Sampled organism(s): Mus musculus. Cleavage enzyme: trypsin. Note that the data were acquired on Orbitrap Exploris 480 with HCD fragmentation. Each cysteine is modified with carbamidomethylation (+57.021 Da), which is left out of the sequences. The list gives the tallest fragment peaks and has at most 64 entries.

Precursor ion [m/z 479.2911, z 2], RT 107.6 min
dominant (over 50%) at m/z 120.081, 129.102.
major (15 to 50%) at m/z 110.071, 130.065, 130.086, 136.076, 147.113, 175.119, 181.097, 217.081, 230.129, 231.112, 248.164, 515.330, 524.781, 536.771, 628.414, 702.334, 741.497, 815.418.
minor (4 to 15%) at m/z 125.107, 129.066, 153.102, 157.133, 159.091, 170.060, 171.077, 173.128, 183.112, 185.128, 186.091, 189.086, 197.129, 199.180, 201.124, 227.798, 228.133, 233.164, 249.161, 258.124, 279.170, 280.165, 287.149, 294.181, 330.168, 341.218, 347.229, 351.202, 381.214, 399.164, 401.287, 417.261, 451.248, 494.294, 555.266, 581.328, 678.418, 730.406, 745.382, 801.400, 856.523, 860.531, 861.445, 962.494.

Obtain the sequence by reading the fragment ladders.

The neutral mass is 956.568 Da for the 2+ precursor at m/z 479.2911.

Stepping through the y ions from the C-terminus, beginning from water plus a proton (19.018):
y1 175.119: +156.101 = R
y3 401.287: +226.168 = possibly L/I + L/I
y4 515.330: +114.043 = N
y5 628.414: +113.084 = L/I
y6 741.497: +113.083 = L/I
y7 856.523: +115.026 = D
What remains between the final y ion and the whole peptide (MH+)? 101.05 = T

From a start of one proton (1.007), the b ions read from the N-terminal end:
b2 217.081: +216.074 = possibly D + T, or E + S (order not shown)
b3 330.168: +113.087 = L/I

Result: TDLLN[gap 226.168]R, incomplete where a mass is shown. Mass does not tell L from I, so L stands for either.

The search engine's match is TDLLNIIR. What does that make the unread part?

- II: calculated 226.168, observed 226.168
Peptide mass: 956.565 Da (calculated).

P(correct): 98%
Ion assignments: 175.119 y1; 401.287 y3; 515.330 y4; 628.414 y5; 741.497 y6; 856.523 y7; 217.081 b2; 330.168 b3; 189.086 a2